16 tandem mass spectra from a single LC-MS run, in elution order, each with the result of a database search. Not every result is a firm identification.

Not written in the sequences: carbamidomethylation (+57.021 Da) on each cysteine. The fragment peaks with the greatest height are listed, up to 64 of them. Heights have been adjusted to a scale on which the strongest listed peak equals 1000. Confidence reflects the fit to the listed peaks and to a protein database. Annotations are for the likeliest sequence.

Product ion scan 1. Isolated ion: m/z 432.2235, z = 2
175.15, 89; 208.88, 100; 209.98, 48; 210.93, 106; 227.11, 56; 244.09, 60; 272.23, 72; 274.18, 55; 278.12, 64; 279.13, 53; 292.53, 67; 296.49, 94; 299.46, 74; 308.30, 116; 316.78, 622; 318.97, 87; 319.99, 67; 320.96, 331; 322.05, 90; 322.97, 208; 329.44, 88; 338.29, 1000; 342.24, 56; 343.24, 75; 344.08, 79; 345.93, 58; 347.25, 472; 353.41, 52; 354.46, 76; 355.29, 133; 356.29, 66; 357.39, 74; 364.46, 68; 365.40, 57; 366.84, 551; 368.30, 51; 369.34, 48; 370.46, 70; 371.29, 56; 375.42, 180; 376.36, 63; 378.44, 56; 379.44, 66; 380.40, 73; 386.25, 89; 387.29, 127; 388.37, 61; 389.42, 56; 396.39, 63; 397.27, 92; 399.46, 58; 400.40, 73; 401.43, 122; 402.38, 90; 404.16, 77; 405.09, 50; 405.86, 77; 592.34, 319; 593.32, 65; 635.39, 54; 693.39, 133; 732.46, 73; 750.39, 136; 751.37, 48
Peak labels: y1 +R (175.15), y2 +V (274.18), y3 +T (375.42), y5 +CG (592.34), y6 +T (693.39), y6^2 (347.25), y7 +G (750.39), b3 +LGT (272.23), y6-H2O^2 (338.29), y7-H2O (732.46), y7-H2O^2 (366.84), y3 M+1 (376.36), y5 M+1 (593.32), y7 M+1 (751.37)
Possible identities:
1. LGTCGTVR | 0.80
2. other | 0.20

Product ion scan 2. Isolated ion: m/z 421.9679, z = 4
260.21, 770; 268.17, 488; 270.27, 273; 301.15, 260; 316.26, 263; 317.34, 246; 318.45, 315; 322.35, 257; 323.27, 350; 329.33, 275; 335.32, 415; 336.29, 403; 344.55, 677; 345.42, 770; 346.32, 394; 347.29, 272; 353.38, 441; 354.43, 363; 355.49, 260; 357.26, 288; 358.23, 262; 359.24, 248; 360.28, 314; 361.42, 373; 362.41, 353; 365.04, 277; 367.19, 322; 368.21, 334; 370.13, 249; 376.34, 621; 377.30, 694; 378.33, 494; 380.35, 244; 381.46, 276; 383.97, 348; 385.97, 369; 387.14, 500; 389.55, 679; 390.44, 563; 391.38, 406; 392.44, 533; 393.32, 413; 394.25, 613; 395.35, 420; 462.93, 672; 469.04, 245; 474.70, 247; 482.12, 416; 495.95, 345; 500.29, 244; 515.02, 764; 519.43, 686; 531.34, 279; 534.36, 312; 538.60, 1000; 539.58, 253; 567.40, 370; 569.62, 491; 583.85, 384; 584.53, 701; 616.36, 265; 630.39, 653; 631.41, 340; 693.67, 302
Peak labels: no ion series assigned
Possible identities: no peptide assigned

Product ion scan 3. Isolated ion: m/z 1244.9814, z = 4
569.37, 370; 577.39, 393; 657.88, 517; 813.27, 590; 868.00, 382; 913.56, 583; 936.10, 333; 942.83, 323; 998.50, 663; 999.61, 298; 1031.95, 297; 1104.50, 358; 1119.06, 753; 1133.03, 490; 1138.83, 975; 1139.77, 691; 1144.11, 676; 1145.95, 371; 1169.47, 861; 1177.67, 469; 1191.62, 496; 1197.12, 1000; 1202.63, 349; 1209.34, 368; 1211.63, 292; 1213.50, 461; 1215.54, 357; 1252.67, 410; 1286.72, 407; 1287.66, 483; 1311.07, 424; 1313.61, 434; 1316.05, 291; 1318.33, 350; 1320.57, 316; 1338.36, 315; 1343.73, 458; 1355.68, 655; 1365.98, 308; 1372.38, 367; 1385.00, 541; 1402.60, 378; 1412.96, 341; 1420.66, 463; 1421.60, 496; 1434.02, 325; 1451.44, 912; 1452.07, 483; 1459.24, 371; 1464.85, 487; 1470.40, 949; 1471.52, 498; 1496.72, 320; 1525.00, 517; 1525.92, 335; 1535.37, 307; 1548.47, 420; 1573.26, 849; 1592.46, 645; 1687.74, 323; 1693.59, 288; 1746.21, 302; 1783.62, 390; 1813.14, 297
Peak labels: no ion series assigned
Possible identities: unknown

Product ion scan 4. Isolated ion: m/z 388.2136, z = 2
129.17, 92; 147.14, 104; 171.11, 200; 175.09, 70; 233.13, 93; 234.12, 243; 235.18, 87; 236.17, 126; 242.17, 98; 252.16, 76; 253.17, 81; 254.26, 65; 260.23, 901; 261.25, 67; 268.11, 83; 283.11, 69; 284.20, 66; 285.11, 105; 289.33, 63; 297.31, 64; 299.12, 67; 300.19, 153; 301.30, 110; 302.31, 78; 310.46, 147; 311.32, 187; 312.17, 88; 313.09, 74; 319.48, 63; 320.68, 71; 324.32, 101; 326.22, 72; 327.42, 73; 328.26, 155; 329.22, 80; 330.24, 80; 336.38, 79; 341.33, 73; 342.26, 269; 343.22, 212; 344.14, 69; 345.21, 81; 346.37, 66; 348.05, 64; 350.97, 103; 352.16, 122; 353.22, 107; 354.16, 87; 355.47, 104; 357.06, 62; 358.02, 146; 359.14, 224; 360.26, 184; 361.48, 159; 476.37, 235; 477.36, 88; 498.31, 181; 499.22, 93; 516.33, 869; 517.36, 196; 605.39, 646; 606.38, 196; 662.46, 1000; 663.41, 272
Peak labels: y1 +K (147.14), y2 +I (260.23), y4 +TD (476.37), y5 +E (605.39), y6 +G (662.46), b2 +LG (171.11), b3 +E (300.19), b5 +TD (516.33), y1-H2O (129.17), b5-H2O (498.31), y4 M+1 (477.36), b5 M+1 (517.36), y5 M+1 (606.38), y6 M+1 (663.41)
Possible identities:
1. LGETDIK | 0.80
2. other | 0.20

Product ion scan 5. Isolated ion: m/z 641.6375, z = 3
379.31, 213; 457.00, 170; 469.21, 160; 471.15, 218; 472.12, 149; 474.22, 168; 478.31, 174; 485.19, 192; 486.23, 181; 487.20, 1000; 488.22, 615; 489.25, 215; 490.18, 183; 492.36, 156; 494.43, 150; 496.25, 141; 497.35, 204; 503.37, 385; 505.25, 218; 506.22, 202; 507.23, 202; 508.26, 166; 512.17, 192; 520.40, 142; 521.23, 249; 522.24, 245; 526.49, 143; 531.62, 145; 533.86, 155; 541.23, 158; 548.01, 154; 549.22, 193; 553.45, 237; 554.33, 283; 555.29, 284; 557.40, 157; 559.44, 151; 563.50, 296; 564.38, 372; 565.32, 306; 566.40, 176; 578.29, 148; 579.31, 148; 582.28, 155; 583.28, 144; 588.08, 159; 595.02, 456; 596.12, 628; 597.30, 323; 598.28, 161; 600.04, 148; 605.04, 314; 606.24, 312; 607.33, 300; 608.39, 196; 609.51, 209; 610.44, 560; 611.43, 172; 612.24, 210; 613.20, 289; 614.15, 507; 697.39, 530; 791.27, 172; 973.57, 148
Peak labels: y3 +M[Oxidation]GR (379.31), b4 (554.33), b10^2 (595.02), y4 or y8^2 (478.31)
Possible identities:
1. M[Oxidation]KYDTAELGYEKVM[Oxidation]GR | 0.25
2. other | 0.75

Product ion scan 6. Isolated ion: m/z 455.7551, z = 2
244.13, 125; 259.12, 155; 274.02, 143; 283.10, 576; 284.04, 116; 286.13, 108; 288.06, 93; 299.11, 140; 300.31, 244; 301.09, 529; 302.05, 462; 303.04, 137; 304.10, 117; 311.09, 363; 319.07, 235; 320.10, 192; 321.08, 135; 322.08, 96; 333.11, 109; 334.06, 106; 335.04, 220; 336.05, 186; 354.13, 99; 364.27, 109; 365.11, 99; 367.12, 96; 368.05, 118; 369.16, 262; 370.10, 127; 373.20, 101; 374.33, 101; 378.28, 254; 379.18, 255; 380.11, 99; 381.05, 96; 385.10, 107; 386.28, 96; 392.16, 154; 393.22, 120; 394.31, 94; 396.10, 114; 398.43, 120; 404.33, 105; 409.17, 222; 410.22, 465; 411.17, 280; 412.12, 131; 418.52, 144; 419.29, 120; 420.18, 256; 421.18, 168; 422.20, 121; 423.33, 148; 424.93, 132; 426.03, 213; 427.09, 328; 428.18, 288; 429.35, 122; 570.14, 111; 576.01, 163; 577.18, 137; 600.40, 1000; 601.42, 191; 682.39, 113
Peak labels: no ion series assigned
Possible identities: no peptide assigned

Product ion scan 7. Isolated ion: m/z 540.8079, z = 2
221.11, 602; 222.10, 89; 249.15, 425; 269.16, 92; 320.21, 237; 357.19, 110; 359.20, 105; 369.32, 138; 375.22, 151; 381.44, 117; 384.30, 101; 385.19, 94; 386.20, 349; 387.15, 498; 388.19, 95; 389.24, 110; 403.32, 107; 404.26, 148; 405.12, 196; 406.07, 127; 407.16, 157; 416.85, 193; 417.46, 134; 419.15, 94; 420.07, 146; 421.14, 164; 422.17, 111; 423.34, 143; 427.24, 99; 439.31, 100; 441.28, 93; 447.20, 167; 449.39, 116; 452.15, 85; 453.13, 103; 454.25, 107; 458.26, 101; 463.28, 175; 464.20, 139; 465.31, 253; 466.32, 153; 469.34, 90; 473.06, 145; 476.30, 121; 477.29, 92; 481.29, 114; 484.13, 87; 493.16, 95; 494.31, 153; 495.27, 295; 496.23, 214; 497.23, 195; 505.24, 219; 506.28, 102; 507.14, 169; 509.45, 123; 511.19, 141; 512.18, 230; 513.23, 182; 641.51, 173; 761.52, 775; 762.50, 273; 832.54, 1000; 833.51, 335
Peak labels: y3 +LYK (423.34), y6 +PQL (761.52), y6^2 (381.44), y7 +A (832.54), b2 +TF (249.15), b3 +A (320.21), a2 (221.11), y6 M+1 (762.50), y7 M+1 (833.51)
Possible identities:
1. TFAPQLLYK | 0.45
2. other | 0.55

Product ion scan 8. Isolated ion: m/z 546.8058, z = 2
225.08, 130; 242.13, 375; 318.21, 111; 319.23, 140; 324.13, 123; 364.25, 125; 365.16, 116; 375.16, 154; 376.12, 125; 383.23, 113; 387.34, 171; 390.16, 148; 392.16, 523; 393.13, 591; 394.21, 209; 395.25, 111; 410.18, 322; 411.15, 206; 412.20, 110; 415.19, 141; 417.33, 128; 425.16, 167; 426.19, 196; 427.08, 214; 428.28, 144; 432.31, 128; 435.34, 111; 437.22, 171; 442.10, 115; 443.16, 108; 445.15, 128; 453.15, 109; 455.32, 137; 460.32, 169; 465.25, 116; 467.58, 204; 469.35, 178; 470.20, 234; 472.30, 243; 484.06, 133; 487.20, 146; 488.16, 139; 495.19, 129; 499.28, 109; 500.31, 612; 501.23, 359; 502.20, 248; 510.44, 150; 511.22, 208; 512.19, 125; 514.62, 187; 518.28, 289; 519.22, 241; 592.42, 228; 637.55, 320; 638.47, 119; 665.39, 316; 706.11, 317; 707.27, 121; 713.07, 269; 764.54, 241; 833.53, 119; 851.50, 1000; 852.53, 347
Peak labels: y3 +YVR (437.22), y5 +LD (665.39), y6 +V (764.54), y7 +S (851.50), b2 +IQ (242.13), b2-NH3 (225.08), b4-H2O (410.18), y7 M+1 (852.53)
Possible identities:
1. IQSVLDYVR | 0.60
2. other | 0.40

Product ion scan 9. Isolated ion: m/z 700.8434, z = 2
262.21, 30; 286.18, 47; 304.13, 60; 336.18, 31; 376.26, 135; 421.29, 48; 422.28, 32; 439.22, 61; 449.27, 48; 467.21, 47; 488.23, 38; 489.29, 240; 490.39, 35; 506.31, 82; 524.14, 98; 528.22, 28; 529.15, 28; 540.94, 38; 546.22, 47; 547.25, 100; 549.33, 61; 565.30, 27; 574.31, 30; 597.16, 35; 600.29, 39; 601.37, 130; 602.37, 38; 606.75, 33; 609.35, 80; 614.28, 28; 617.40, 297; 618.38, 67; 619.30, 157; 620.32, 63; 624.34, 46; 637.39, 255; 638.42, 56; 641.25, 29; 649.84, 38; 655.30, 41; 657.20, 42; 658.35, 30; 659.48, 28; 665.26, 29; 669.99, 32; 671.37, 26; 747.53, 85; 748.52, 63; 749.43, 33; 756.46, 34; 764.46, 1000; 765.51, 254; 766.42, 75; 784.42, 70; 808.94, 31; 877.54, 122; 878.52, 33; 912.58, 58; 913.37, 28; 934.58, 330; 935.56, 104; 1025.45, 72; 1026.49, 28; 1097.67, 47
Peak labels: no ion series assigned
Possible identities: none found

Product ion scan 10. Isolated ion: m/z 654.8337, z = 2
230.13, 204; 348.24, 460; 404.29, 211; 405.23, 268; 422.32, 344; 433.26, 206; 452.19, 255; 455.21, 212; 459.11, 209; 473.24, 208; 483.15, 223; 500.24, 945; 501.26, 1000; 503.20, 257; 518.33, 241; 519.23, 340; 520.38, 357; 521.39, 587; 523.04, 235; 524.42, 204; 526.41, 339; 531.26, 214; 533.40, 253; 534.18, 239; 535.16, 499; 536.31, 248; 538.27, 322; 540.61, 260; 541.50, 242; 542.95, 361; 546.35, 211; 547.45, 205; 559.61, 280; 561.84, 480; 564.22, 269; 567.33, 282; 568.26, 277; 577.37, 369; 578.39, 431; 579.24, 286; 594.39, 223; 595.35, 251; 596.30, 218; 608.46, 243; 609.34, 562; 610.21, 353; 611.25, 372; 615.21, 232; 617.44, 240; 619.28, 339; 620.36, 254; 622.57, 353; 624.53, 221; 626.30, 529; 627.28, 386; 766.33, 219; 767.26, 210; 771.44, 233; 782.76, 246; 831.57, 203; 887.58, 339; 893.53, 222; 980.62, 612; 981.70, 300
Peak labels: y3 +QFK (422.32), y4 +V (521.39), y7 +CVI (893.53), y8 +S (980.62), y9^2 +V (540.61), b2 +DN (230.13), b8 (887.58), y3-H2O (404.29), y3-NH3 (405.23), y5-NH3 (617.44), b7-NH3 (771.44), y8 M+1 (981.70)
Possible identities:
1. DNVSCVIVQFK | 0.55
2. other | 0.45

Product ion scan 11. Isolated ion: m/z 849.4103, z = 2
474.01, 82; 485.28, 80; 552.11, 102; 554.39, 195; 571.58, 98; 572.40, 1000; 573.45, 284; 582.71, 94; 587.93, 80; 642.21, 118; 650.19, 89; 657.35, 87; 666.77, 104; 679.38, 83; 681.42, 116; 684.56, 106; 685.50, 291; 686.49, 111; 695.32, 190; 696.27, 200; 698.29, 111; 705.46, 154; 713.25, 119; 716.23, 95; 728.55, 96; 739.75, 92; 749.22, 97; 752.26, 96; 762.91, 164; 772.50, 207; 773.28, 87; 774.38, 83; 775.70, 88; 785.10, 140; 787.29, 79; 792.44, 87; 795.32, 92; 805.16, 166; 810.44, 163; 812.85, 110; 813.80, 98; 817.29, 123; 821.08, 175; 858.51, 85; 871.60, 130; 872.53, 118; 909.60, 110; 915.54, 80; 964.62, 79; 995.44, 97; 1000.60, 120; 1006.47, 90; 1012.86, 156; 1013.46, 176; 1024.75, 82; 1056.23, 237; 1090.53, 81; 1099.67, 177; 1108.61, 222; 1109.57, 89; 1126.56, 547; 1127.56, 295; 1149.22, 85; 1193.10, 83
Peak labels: no ion series assigned
Possible identities: unassigned

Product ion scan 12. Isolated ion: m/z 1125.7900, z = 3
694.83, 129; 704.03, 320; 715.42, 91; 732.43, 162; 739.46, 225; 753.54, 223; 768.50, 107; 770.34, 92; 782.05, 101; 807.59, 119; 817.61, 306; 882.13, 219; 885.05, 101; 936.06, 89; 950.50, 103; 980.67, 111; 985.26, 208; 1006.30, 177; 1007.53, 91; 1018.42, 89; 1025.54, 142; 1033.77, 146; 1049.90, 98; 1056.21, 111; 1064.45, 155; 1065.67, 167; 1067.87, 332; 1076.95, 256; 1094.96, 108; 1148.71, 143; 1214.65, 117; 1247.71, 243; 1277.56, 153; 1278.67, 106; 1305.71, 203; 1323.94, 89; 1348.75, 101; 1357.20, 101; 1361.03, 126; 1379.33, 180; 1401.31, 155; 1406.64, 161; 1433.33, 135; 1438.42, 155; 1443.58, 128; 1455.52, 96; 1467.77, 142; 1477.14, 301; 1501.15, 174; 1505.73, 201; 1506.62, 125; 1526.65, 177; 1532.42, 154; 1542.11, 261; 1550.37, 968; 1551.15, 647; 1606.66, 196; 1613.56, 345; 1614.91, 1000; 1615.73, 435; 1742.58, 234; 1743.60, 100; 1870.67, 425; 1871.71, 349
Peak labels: no ion series assigned
Possible identities: no confident match

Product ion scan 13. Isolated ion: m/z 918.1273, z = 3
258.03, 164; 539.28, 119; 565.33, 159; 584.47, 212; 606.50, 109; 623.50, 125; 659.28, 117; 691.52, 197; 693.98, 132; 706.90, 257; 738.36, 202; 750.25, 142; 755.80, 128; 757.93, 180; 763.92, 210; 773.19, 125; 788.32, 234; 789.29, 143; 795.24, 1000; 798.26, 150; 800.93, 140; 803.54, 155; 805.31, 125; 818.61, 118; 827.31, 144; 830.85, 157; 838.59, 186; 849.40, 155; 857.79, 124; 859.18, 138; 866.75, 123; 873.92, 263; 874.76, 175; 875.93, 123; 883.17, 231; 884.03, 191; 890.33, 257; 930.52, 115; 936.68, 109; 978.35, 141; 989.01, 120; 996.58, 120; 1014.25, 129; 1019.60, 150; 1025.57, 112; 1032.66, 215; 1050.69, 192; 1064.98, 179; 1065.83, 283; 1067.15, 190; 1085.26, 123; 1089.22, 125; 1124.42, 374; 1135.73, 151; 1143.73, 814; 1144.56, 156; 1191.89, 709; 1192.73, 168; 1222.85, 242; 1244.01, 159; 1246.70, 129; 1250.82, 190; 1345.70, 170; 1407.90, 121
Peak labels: no ion series assigned
Possible identities: no reliable match

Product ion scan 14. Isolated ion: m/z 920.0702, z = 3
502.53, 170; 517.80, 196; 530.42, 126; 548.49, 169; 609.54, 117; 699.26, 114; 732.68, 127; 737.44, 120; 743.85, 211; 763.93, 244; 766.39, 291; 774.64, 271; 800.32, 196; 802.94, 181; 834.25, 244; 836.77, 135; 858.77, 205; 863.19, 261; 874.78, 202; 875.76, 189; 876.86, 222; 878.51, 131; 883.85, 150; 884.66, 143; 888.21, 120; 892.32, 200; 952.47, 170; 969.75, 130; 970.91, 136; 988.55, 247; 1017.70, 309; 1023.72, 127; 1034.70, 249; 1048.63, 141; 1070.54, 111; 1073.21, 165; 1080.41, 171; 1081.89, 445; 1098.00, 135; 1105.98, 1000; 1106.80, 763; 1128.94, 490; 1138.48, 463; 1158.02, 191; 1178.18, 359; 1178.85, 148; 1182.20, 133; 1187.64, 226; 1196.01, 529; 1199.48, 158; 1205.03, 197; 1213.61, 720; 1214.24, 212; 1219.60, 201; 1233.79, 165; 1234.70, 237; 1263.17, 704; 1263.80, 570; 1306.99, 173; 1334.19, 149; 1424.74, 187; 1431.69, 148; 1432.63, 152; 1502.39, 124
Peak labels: no ion series assigned
Possible identities: no peptide assigned

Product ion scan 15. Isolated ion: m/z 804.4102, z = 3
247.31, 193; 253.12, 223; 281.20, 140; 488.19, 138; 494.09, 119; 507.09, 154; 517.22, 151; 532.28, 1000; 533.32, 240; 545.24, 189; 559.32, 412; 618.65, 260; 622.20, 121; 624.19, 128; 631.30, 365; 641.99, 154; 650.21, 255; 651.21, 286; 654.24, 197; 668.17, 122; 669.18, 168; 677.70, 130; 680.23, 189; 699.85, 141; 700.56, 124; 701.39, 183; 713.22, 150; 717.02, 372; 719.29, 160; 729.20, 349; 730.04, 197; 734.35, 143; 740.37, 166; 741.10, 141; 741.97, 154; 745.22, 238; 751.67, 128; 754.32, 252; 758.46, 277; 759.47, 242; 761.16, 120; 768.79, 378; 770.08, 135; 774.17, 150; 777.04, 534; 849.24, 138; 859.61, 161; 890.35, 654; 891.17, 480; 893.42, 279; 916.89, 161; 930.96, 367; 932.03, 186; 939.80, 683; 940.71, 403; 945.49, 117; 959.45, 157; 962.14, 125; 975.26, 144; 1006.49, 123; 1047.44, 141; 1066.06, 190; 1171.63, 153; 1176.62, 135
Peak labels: no ion series assigned
Possible identities: none found

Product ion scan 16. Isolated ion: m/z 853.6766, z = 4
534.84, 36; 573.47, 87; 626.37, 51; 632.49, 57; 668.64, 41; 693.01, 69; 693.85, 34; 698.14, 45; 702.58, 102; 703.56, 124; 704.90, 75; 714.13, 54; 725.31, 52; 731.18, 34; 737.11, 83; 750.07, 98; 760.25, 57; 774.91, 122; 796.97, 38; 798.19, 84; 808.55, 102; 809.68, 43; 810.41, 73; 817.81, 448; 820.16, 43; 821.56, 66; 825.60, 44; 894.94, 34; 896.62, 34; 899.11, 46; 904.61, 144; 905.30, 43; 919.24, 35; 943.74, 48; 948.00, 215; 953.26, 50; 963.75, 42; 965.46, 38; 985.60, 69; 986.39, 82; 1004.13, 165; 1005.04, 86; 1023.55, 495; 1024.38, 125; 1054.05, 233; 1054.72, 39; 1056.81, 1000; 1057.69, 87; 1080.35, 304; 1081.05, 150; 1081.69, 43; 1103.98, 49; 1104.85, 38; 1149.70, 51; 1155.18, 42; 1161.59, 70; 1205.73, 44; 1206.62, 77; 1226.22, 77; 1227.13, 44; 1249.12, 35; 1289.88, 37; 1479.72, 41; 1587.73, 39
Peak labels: no ion series assigned
Possible identities: no peptide assigned

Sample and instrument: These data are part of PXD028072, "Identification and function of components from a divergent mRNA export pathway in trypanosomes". Sample origin: Trypanosoma cruzi Dm28c. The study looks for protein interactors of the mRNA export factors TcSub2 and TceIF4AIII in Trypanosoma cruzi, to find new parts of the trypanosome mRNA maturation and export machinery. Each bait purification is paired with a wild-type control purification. Conditions of this sample: strain: Dm28c; genotype: wild type. Proteins were proteolysed with trypsin. Spectra from LTQ Orbitrap XL ETD. The fragment scans are low resolution (about ±0.5 m/z).